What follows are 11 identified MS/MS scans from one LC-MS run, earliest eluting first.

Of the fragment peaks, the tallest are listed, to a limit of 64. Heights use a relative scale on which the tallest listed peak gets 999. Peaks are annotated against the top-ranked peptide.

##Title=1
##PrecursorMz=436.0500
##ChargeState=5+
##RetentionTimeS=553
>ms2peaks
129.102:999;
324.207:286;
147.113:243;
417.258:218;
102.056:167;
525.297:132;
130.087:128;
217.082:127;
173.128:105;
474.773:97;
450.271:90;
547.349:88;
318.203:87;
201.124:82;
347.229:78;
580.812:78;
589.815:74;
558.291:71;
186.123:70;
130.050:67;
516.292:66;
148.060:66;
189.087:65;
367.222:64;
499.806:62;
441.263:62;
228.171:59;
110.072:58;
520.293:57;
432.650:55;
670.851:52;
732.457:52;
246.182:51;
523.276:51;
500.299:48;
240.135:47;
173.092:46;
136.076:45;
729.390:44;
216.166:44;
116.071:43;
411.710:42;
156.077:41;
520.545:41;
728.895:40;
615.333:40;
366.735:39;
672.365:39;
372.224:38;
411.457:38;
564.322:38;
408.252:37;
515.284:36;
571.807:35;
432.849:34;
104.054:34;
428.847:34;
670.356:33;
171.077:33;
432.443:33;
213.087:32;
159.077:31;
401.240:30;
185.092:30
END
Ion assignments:
* 147.113 = y1 +K
* 246.182 = y2 +V
* 347.229 = y3 +T
* 547.349 = y5 +TV
* 732.457 = y7 +GK
* 366.735 = y7^2
* 417.258 = y8^2 +T
* 474.773 = y9^2 +D
* 525.297 = y10^2 +T
* 589.815 = y11^2 +E
* 228.171 = b2 +VK
* 450.271 = b9^2
* 499.806 = b10^2 +V
* 564.322 = b11^2 +E
* 672.365 = b13^2 +TD
* 129.102 = y1-18
* 130.087 = y1-17
* 408.252 = y8-18^2
* 516.292 = y10-18^2
* 580.812 = y11-18^2
* 441.263 = b9-18^2
* 432.443 = prec-18^5
* 432.650 = prec-17^5
* 401.240 = int. TVTV
* 102.056 = imm(E)
* 432.849 = prec-17^5 isotope
Ranking: {"VKKEGGKATVETDTGKTVTVK": 0.99}
Elemental formula: C93H166N26O33
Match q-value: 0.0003

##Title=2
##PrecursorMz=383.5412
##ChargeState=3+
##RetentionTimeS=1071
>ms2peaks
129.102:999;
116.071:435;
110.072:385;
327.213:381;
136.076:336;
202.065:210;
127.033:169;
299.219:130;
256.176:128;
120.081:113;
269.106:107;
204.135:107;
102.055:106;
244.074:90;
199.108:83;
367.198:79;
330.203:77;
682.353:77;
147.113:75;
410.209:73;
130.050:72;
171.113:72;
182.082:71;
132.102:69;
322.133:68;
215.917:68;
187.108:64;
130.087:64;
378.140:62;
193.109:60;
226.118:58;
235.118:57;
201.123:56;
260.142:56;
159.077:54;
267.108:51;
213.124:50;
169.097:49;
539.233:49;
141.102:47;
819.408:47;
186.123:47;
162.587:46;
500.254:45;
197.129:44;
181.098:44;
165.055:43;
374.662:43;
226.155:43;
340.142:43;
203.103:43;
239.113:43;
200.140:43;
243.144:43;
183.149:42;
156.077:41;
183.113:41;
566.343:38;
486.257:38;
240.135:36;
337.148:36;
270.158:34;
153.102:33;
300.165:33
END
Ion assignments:
* 132.102 = y1 +L
* 330.203 = y3 +PT
* 256.176 = b2 +RV
* 327.213 = b3 +A
* 682.353 = b6 +PEE
* 819.408 = b7 +H
* 410.209 = b7^2
* 120.081 = b2-17^2
* 500.254 = b9-18^2
* 299.219 = a3
* 102.055 = imm(E)
* 110.072 = imm(H)
Ranking: {"RVAPEEHPTL": 0.98}
Elemental formula: C50H81N15O16
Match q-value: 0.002

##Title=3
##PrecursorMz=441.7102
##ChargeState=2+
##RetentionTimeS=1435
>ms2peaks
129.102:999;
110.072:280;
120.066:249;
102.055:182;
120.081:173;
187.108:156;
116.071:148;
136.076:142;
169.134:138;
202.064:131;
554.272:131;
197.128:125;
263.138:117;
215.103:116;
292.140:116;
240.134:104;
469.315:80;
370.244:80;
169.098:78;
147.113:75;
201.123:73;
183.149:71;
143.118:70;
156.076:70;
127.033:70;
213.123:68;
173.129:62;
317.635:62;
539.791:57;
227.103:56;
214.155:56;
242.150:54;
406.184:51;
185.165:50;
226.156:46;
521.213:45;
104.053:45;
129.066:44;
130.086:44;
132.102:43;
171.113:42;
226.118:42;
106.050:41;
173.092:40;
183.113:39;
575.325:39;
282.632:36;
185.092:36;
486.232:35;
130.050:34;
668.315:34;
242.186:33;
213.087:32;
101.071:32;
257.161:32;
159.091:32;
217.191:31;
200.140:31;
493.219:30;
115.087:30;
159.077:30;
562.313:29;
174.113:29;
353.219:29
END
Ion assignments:
* 263.138 = y2 +PF
* 554.272 = y5 +PGH
* 668.315 = y6 +N
* 215.103 = b2 +VD
* 187.108 = a2
* 110.072 = imm(H)
* 120.081 = imm(F)
Ranking: {"VDNPGHPF": 0.85}
Elemental formula: C40H55N11O12
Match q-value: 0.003

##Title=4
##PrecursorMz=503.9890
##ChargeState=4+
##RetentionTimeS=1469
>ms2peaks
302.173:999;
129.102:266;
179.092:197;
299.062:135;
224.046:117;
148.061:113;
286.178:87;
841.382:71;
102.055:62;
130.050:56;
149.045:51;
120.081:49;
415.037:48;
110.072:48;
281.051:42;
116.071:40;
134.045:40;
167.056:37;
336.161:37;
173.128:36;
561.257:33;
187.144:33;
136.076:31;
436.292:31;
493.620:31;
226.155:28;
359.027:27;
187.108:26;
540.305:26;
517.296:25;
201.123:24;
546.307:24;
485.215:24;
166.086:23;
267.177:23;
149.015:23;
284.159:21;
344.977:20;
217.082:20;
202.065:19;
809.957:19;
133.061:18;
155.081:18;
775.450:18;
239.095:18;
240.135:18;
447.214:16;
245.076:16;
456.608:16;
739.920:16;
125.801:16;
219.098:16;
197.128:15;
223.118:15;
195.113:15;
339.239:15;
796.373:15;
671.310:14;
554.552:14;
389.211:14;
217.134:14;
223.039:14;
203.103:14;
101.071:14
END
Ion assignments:
* 148.061 = y1 +E
* 219.098 = y2 +A
* 841.382 = b14^2
* 561.257 = b14^3
* 130.050 = y1-18
* 101.071 = imm(Q)
* 102.055 = imm(E)
* 110.072 = imm(H)
Ranking: {"KVQHEMEEAQERADIAE": 0.90}
Elemental formula: C82H133N25O32S
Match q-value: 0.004

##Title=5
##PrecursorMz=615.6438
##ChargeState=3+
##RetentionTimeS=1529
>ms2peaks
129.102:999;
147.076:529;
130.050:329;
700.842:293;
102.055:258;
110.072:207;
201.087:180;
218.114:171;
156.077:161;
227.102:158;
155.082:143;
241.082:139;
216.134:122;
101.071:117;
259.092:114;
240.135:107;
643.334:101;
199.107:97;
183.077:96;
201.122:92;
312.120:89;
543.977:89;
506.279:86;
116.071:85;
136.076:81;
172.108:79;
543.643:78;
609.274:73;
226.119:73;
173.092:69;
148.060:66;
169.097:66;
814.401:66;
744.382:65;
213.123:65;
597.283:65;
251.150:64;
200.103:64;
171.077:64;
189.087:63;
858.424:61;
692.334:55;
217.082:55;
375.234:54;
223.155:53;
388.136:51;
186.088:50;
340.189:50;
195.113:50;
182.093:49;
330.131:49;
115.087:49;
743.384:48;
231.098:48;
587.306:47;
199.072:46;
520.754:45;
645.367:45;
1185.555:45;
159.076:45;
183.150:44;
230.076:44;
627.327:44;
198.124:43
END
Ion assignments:
* 147.076 = y1 +Q
* 218.114 = y2 +A
* 216.134 = b2 +SK
* 643.334 = b11^2
* 700.842 = b12^2 +D
* 814.401 = b14^2 +IN
* 130.050 = y1-17
* 200.103 = y2-18
* 201.087 = y2-17
* 198.124 = b2-18
* 199.107 = b2-17
* 692.334 = b12-17^2
* 101.071 = imm(Q)
* 102.055 = imm(E)
Ranking: {"SKNDETVRQLNDINAQ": 0.90}
Elemental formula: C74H125N25O30
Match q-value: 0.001

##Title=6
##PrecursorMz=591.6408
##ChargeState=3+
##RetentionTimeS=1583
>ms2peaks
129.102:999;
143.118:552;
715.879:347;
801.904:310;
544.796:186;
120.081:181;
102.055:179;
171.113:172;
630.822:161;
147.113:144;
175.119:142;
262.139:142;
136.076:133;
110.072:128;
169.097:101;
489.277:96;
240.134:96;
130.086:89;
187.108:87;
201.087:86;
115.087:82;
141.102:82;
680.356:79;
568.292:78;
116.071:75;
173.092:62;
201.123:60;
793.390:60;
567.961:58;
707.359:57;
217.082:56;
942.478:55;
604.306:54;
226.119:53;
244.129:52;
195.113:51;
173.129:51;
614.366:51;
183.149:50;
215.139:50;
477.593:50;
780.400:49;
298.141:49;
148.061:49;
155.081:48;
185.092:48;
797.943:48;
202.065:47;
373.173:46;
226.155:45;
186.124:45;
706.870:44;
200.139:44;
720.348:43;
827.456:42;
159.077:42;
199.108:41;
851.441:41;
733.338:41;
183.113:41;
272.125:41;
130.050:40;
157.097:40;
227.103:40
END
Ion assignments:
* 175.119 = y1 +R
* 489.277 = y4 +KAD
* 604.306 = y5 +D
* 715.879 = y11^2
* 801.904 = y13^2 +GD
* 851.441 = y14^2 +V
* 567.961 = y14^3
* 171.113 = b2 +AV
* 706.870 = b12^2
* 707.359 = y11-17^2
* 793.390 = y13-17^2
* 143.118 = a2
* 200.139 = a3
* 272.125 = int. VGD
* 373.173 = int. EDK
* 102.055 = imm(E)
* 568.292 = y14^3 isotope
Ranking: {"AVGDWRKNIEDKADR": 0.99}
Elemental formula: C75H121N25O25
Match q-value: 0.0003

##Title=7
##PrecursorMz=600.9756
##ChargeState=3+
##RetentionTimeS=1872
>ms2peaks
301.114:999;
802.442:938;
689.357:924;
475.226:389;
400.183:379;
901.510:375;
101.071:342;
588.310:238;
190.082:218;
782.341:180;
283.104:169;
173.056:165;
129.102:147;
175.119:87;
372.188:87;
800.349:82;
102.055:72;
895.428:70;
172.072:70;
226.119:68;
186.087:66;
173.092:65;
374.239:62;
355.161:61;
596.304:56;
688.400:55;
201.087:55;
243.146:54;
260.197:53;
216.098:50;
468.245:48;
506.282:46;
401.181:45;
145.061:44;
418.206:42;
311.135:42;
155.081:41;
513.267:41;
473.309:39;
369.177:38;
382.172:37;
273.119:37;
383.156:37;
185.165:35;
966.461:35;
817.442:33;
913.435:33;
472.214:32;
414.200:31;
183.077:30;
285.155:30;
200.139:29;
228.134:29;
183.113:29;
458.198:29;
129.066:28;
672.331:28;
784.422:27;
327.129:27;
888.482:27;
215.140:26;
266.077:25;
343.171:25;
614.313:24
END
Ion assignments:
* 260.197 = y2 +KL
* 374.239 = y3 +N
* 473.309 = y4 +V
* 688.400 = y6 +SQ
* 817.442 = y7 +E
* 888.482 = y8 +A
* 201.087 = b2 +EA
* 343.171 = b6^2
* 800.349 = b7 +D
* 913.435 = b8 +I
* 183.077 = b2-18
* 311.135 = b3-18
* 782.341 = b7-18
* 895.428 = b8-18
* 966.461 = b9-18
* 102.055 = a1
* 173.092 = a2
* 101.071 = imm(Q)
Ranking: {"EAQERADIAESQVNKL": 0.90}
Elemental formula: C74H125N23O29
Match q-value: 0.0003

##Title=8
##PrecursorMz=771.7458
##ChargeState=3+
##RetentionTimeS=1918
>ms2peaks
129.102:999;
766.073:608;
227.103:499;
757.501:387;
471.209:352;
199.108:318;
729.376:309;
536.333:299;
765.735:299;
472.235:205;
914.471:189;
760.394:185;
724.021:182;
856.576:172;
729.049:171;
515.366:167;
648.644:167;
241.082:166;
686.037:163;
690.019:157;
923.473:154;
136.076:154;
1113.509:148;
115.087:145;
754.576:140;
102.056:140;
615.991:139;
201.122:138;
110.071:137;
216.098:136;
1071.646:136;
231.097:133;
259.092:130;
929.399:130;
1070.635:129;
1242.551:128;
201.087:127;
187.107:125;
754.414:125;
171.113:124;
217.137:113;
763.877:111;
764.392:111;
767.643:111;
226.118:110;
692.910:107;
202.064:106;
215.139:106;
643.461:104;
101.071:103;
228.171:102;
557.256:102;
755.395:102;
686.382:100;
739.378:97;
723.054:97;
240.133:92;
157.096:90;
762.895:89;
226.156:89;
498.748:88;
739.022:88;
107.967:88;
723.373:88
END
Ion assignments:
* 515.366 = y4
* 643.461 = y5 +K
* 757.501 = y6 +N
* 856.576 = y7 +V
* 1071.646 = y9 +SQ
* 536.333 = y9^2
* 692.910 = y12^2 +IAE
* 259.092 = b2 +EE
* 929.399 = b8
* 1113.509 = b10 +IA
* 557.256 = b10^2
* 1242.551 = b11 +E
* 129.102 = y1-18
* 228.171 = y2-18
* 241.082 = b2-18
* 102.056 = a1
* 231.097 = a2
* 765.735 = prec-18^3
* 766.073 = prec-17^3
* 101.071 = imm(Q)
Ranking: {"EEAQERADIAESQVNKLRVK": 0.90}
Elemental formula: C96H165N31O35
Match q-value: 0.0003

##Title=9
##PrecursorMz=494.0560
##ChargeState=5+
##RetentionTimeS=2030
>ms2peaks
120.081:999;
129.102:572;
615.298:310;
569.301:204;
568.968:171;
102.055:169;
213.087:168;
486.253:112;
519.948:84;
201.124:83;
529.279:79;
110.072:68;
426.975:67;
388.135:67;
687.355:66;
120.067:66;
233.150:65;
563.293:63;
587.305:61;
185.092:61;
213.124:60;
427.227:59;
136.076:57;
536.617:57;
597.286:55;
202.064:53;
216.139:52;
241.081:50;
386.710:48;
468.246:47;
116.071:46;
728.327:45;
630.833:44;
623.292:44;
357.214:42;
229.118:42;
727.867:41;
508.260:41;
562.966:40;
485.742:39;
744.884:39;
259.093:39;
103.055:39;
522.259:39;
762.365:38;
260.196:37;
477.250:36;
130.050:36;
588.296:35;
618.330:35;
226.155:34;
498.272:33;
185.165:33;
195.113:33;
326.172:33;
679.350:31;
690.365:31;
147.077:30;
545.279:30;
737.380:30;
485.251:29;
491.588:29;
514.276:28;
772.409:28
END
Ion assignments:
* 120.067 = y1 +T
* 233.150 = y2 +L
* 514.276 = y9^2
* 690.365 = y12^2 +SKH
* 498.272 = y13^3 +L
* 536.617 = y14^3 +D
* 568.968 = y15^3 +P
* 357.214 = b3 +KVE
* 486.253 = b4 +E
* 615.298 = b5 +E
* 762.365 = b6 +F
* 102.055 = y1-18
* 468.246 = b4-18
* 597.286 = b5-18
* 587.305 = a5
* 185.092 = int. PD-28
* 201.124 = int. LS
* 213.087 = int. PD
* 229.118 = int. VE
* 241.081 = int. EE-18
* 259.093 = int. EE
* 326.172 = int. PDL
* 388.135 = int. EEE
* 110.072 = imm(H)
* 120.081 = imm(F)
* 569.301 = y15^3 isotope
Ranking: {"KVEEEFPDLSKHNNHMAKVLT": 0.99}
Elemental formula: C108H172N30O34S
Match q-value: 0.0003

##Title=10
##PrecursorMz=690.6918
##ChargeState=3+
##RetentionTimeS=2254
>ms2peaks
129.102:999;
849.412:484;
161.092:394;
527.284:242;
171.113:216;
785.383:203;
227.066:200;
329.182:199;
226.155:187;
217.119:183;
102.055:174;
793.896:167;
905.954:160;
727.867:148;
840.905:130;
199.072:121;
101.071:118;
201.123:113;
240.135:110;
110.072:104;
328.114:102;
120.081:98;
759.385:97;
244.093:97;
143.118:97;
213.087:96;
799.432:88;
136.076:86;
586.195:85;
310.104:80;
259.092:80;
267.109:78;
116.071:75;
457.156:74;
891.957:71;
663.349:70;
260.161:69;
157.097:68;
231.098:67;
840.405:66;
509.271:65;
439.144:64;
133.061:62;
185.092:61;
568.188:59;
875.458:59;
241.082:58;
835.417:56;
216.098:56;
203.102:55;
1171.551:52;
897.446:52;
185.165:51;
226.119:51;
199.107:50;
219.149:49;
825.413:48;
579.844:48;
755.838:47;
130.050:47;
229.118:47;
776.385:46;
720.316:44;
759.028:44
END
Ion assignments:
* 161.092 = y2 +AA
* 260.161 = y3 +V
* 329.182 = b3 +KAE
* 527.284 = b5 +PT
* 663.349 = b13^2
* 727.867 = b14^2 +E
* 785.383 = b15^2 +D
* 849.412 = b16^2 +Q
* 905.954 = b17^2 +I
* 509.271 = b5-18
* 776.385 = b15-18^2
* 840.405 = b16-18^2
* 840.905 = b16-17^2
* 897.446 = b17-17^2
* 101.071 = imm(Q)
* 102.055 = imm(E)
Ranking: {"KAEPTPGKMQGSLEDQIVAA": 0.90}
Elemental formula: C88H148N24O31S
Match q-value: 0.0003

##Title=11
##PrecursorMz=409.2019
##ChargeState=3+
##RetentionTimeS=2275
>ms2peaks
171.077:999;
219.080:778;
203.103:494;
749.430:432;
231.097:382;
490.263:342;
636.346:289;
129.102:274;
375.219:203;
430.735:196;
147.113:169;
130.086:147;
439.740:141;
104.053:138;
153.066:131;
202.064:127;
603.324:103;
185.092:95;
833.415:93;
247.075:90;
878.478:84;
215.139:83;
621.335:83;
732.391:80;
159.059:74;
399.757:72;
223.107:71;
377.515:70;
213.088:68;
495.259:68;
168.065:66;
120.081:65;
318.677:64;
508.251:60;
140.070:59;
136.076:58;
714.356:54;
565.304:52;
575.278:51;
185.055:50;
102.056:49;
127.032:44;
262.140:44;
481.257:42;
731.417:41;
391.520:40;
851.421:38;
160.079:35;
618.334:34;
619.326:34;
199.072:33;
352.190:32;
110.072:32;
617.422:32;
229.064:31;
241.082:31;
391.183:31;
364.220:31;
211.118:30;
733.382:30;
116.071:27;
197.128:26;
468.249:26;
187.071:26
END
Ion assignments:
* 147.113 = y1 +K
* 262.140 = y2 +D
* 565.304 = y4 +RF
* 636.346 = y5 +A
* 318.677 = y5^2
* 749.430 = y6 +I
* 375.219 = y6^2
* 878.478 = y7 +E
* 439.740 = y7^2
* 490.263 = y8^2 +T
* 247.075 = b2 +DM
* 129.102 = y1-18
* 130.086 = y1-17
* 618.334 = y5-18
* 619.326 = y5-17
* 731.417 = y6-18
* 430.735 = y7-18^2
* 481.257 = y8-18^2
* 229.064 = b2-18
* 219.080 = a2
* 203.103 = int. TE-28
* 213.088 = int. TE-18
* 231.097 = int. TE
* 102.056 = imm(E)
* 104.053 = imm(M)
* 120.081 = imm(F)
Ranking: {"DMTEIARFDK": 0.99}
Elemental formula: C52H84N14O18S
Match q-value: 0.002

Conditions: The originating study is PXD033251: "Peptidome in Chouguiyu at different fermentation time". The sample comes from Siniperca chuatsi. Conditions of this sample: material: fermented fish (Chouguiyu); treatment: spontaneous fermentation; time: 8 days fermentation; extract: peptide extract (0.01 M HCl, ethanol deproteinised). No protease was added before measurement. For these measurements the instrument was Q Exactive HF and fragmentation was done by HCD.